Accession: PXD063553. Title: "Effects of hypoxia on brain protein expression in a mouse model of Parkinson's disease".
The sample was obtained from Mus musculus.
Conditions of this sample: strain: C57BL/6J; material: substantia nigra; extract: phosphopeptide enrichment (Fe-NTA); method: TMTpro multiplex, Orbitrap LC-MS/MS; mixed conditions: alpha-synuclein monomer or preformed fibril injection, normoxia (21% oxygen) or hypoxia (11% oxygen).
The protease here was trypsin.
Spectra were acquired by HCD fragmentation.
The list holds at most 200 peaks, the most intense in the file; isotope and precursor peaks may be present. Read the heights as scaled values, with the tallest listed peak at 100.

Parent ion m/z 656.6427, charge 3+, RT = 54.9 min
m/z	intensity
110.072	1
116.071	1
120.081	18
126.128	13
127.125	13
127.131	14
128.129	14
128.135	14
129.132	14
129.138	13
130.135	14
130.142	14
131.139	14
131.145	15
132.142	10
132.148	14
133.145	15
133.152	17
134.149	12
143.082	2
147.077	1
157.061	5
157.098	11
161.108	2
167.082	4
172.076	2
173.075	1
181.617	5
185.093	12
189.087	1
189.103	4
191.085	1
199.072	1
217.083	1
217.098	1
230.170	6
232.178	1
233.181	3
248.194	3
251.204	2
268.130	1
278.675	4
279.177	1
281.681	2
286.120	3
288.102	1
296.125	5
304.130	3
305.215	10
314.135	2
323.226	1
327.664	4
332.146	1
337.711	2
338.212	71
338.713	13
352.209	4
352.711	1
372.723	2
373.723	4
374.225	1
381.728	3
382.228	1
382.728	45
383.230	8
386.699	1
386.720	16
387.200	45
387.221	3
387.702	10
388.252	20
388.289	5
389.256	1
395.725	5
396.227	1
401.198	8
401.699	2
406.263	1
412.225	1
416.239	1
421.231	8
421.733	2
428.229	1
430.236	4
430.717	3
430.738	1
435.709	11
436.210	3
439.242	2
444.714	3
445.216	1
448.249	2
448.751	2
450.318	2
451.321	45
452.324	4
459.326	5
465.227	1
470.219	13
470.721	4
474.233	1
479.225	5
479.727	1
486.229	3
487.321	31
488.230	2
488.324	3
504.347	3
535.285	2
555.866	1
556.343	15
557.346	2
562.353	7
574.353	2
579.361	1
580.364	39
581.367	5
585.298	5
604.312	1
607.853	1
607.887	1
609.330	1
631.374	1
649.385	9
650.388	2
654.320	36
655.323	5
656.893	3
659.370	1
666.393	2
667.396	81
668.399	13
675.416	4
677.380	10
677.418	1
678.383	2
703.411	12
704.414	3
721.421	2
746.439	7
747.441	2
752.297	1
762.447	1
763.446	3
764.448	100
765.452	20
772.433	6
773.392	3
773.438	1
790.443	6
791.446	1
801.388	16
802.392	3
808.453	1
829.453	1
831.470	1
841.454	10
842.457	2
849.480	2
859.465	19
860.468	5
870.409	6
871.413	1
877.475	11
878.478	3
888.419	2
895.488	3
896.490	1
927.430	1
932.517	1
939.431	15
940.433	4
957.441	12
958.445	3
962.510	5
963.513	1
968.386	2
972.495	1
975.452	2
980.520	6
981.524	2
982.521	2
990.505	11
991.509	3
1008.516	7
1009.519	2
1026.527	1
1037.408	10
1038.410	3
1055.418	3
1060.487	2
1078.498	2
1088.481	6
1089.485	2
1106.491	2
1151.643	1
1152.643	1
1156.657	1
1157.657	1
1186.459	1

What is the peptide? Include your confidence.
1. [+304.2071]-T[+79.9663]VS[+79.9663]FSSMPSEK[+304.2071] | very high

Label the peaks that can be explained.
451.321 (y1 +K[+304.2071]), 580.364 (y2 +E), 667.396 (y3 +S), 764.448 (y4 +P), 382.728 (y4(2+)), 895.488 (y5 +M), 448.249 (y5(2+)), 535.285 (y7(2+) +SS), 486.229 (b1 +[+304.2071]-T[+79.9663]), 585.298 (b2 +V), 752.297 (b3 +S[+79.9663]), 562.353 (y2-H2O), 281.681 (y2-H2O(2+)), 649.385 (y3-H2O), 746.439 (y4-H2O), 373.723 (y4-H2O(2+)), 877.475 (y5-H2O), 439.242 (y5-H2O(2+)), 487.321 (b2-H3PO4), 654.320 (b3-H3PO4), 801.388 (b4-H3PO4), 888.419 (b5-H3PO4), 968.386 (b5-H2O), 975.452 (b6-H3PO4), 1055.418 (b6-H2O), 1106.491 (b7-H3PO4), 1186.459 (b7-H2O), 157.098 (int PS-CO), 167.082 (int PS-H2O), 185.093 (int PS), 189.087 (int SE-CO), 199.072 (int SE-H2O), 217.083 (int SE), 296.125 (int PSE-H2O), 314.135 (int PSE), 120.081 (Imm-F), 305.215 (cleaved tag), 126.128 (reporter), 127.125 (reporter), 127.131 (reporter), 128.129 (reporter), 128.135 (reporter), 129.132 (reporter), 129.138 (reporter), 130.135 (reporter), 130.142 (reporter), 131.139 (reporter), 131.145 (reporter), 132.142 (reporter), 132.148 (reporter), 133.145 (reporter), 133.152 (reporter), 134.149 (reporter), 374.225 (y4-H2O(2+) iso1), 383.230 (y4(2+) iso1), 448.751 (y5(2+) iso1), 452.324 (y1 iso1), 488.324 (b2-H3PO4 iso1), 581.367 (y2 iso1), 650.388 (y3-H2O iso1), 655.323 (b3-H3PO4 iso1), 668.399 (y3 iso1), 747.441 (y4-H2O iso1), 765.452 (y4 iso1), 802.392 (b4-H3PO4 iso1), 878.478 (y5-H2O iso1), 896.490 (y5 iso1)

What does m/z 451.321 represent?
m/z 451.321 is labelled y1, which refers to the last residue (K), charge 1+.

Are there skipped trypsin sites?
No missed cleavages.